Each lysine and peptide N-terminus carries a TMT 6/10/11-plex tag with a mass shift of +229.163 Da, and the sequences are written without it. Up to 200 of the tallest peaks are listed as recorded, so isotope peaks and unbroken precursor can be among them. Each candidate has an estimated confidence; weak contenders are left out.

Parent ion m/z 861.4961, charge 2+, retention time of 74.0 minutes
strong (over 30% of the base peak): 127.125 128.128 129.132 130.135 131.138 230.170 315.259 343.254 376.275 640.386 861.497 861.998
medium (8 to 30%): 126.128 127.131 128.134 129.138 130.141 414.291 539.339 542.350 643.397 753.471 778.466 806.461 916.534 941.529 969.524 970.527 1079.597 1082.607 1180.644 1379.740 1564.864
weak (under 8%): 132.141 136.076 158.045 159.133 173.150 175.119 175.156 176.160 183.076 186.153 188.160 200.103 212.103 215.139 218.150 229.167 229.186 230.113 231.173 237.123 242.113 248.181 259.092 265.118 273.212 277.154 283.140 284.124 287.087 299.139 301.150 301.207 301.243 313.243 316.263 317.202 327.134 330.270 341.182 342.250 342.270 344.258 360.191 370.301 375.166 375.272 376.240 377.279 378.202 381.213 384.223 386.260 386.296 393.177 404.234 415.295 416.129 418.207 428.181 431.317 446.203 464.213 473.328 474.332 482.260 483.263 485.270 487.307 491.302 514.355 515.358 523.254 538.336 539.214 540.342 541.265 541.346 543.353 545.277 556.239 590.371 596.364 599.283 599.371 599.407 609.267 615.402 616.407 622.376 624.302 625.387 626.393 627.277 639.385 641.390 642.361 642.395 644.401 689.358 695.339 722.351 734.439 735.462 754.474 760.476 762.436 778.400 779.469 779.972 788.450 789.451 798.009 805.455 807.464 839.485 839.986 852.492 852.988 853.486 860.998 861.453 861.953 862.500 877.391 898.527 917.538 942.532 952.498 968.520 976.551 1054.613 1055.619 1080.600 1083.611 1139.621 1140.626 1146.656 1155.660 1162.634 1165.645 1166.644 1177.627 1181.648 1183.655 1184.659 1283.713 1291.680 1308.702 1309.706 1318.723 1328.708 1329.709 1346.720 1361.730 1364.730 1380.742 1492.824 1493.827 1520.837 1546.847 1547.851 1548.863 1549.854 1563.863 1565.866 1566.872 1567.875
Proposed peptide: IAQTYYLTYK
Confidence in the match: 99%
Theoretical neutral mass: 1720.9806 Da | Error: -1.7 ppm | Backbone bonds with an ion: 9 of 9 | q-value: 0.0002 | Taxon: Drosophila melanogaster | Neutral mass: 1720.978 Da | Residues the ladder does not order: none
Assigned peaks: y1 at 376.275; y2 at 539.339; y3 at 640.386; y4 at 753.471; y5 at 916.534; y6 at 1079.597; y7 at 1180.644; y8 at 1308.702; y9 at 1379.740; b1 at 343.254; b2 at 414.291; b3 at 542.350; b4 at 643.397; b5 at 806.461; b6 at 969.524; b7 at 1082.607; b8 at 1183.655; b9 at 1346.720; y3-H2O at 622.376; y4-H2O at 735.462; y5-H2O at 898.527; y7-H2O at 1162.634; y8-NH3 at 1291.680; y9-H2O at 1361.730; b4-H2O at 625.387; b5-H2O at 788.450; b6-NH3 at 952.498; b8-H2O at 1165.645; b9-H2O at 1328.708; a1 at 315.259; a2 at 386.296; a3 at 514.355; a4 at 615.402; a5 at 778.466; a6 at 941.529; a7 at 1054.613; a8 at 1155.660; a9 at 1318.723; p-H2O++ at 852.492; p-NH3++ at 852.988; p++ at 861.497; internal-AQ at 200.103; internal-QT-H2O at 212.103; internal-LT at 215.139; internal-QT at 230.113; internal-TY-CO at 237.123; internal-TY at 265.118; internal-YL at 277.154; internal-AQT-H2O at 283.140; internal-YY-CO at 299.139; internal-AQT at 301.150; internal-YY at 327.134; internal-YLT-H2O at 360.191; internal-QTY-H2O at 375.166; internal-YLT at 378.202; internal-QTY at 393.177; internal-TYY at 428.181; internal-AQTY at 464.213; internal-TYYL at 541.265; internal-QTYY at 556.239; imm Y at 136.076; intact tag at 230.170; tag reporter at 126.128; tag reporter at 127.125; tag reporter at 127.131; tag reporter at 128.128; tag reporter at 128.134; tag reporter at 129.132; tag reporter at 129.138; tag reporter at 130.135; tag reporter at 130.141; tag reporter at 131.138; tag reporter iso1 at 132.141; intact tag iso1 at 231.173; a1 iso1 at 316.263; b1 iso1 at 344.258; y1 iso1 at 377.279; b2 iso1 at 415.295; a3 iso1 at 515.358; y2 iso1 at 540.342; y2 iso2 at 541.346; b3 iso1 at 543.353; a4 iso1 at 616.407; b4-H2O iso1 at 626.393; y3 iso1 at 641.390; y3 iso2 at 642.395; b4 iso1 at 644.401; y4 iso1 at 754.474; a5 iso1 at 779.469; b5-H2O iso1 at 789.451; b5 iso1 at 807.464; p-NH3++ iso1 at 853.486; p++ iso1 at 861.998; p++ iso2 at 862.500; y5 iso1 at 917.538; a6 iso1 at 942.532; b6 iso1 at 970.527; a7 iso1 at 1055.619; y6 iso1 at 1080.600; b7 iso1 at 1083.611; b8-H2O iso1 at 1166.644; y7 iso1 at 1181.648; b8 iso1 at 1184.659; y8 iso1 at 1309.706; b9-H2O iso1 at 1329.709; y9 iso1 at 1380.742

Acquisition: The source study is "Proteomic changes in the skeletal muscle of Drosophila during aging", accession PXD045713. organism=Drosophila melanogaster. The sample: run type: fraction series; strain: w1118; material: thorax (skeletal muscle), male; mixed conditions: age 1 week and 8 weeks; fraction: 11. Enzymatic digestion was performed using trypsin. Tandem mass spectra were obtained on Orbitrap Fusion by means of HCD fragmentation.